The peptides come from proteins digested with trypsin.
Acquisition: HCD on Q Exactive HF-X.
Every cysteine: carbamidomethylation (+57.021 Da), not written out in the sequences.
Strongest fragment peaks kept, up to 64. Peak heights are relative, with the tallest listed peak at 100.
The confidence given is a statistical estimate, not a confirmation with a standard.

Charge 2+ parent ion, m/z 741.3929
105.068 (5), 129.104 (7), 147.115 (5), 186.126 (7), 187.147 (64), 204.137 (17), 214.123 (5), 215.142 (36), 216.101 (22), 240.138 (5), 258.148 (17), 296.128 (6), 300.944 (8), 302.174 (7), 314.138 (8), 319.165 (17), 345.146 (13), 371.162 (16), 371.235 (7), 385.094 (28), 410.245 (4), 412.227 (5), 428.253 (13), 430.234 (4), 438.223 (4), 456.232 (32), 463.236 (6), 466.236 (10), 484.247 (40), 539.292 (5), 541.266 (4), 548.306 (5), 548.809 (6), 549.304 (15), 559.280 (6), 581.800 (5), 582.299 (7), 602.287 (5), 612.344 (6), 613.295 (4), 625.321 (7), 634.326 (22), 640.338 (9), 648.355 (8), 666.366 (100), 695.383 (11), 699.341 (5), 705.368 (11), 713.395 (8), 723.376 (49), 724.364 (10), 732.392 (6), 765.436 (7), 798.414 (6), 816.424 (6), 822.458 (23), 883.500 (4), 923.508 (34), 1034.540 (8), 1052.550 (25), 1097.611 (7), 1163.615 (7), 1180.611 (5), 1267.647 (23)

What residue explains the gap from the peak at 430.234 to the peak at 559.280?
The separation is 129.046, consistent with glutamate (E) at residue mass 129.043.

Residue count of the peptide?
Residue count: 14.

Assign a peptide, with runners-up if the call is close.
  TLSQETGVPIHDGK: 0.99

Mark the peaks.
m/z 147.12: y1
m/z 204.14: y2
m/z 319.17: y3
m/z 666.37: y6
m/z 765.44: y7
m/z 822.46: y8
m/z 923.51: y9
m/z 1052.55: y10
m/z 1180.61: y11
m/z 1267.65: y12
m/z 634.33: y12++
m/z 215.14: b2
m/z 302.17: b3
m/z 430.23: b4
m/z 559.28: b5
m/z 816.42: b8
m/z 1163.62: b11
m/z 129.10: y1-H2O
m/z 186.13: y2-H2O
m/z 648.36: y6-H2O
m/z 1034.54: y10-H2O
m/z 581.80: y11-H2O++
m/z 582.30: y11-NH3++
m/z 625.32: y12-H2O++
m/z 412.23: b4-H2O
m/z 541.27: b5-H2O
m/z 699.34: b7-H2O
m/z 798.41: b8-H2O
m/z 187.15: a2
m/z 732.39: precursor-H2O++
m/z 216.10: internal SQ
m/z 240.14: internal TGV-H2O
m/z 258.15: internal TGV
m/z 345.15: internal SQE
m/z 463.24: internal PIHD

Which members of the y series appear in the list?
y1, y2, y3, y6, y7, y8, y9, y10, y11 and y12.

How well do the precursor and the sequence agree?
The theoretical value, m/z 741.3834, yields a relative error of +12.9 ppm.